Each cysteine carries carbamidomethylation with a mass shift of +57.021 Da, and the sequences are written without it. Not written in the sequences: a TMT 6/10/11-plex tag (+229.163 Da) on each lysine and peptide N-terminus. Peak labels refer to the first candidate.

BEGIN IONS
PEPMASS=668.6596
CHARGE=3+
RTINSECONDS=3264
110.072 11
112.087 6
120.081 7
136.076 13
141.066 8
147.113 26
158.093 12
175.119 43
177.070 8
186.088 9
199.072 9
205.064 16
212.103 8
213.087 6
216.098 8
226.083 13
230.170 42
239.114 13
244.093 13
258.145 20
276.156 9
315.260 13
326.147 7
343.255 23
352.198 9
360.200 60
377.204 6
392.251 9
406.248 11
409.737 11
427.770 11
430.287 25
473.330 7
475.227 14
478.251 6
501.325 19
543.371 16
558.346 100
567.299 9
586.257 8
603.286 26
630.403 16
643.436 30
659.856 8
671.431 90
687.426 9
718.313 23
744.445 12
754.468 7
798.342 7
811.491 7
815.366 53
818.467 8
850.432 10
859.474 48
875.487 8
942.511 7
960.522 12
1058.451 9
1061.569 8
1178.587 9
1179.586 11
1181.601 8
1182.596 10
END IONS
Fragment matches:
ion	m/z
y(1)	175.12
y(3)	360.20
y(4)	475.23
y(5)	603.29
y(6)	718.31
y(7)	815.37
y(9)	1058.45
b(1)	343.26
b(2)	430.29
b(3)	501.33
b(4)	558.35
b(5)	671.43
b(6)	818.47
b(7)	875.49
y(1)-NH3	158.09
y(5)-NH3	586.26
y(7)-NH3	798.34
b(6)-CH4SO	754.47
b(7)-CH4SO	811.49
a(1)	315.26
a(3)	473.33
a(5)	643.44
int. M[Oxidation]G-CO	177.07
int. AN	186.09
int. M[Oxidation]G	205.06
int. PN[Deamidated]	213.09
int. SAG	216.10
int. NE-H2O	226.08
int. NE	244.09
immonium R-NH3	112.09
intact tag	230.17
Suggested sequence: LSAGLM[Oxidation]GANEPN[Deamidated]QDGQR (firm)
Monoisotopic mass: 2002.9581 Da
Error: -0.6 ppm
Bond coverage: 14 of 16
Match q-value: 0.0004
Residues the ladder does not order: N9-E10, G15-Q16

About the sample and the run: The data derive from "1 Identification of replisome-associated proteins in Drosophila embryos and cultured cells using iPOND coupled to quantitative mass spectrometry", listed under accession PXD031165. Sample: Drosophila melanogaster. EdU pulse (about 10 min) or thymidine chase (30 min), formaldehyde fixation, click biotinylation, streptavidin capture; trypsin digestion, TMT10plex labelling, MudPIT LC-MS/MS on Exploris 480 (embryos) or Q Exactive HF (S2 cells), Proteome Discoverer search results. Cleaved with trypsin. Precursor fragmentation: HCD.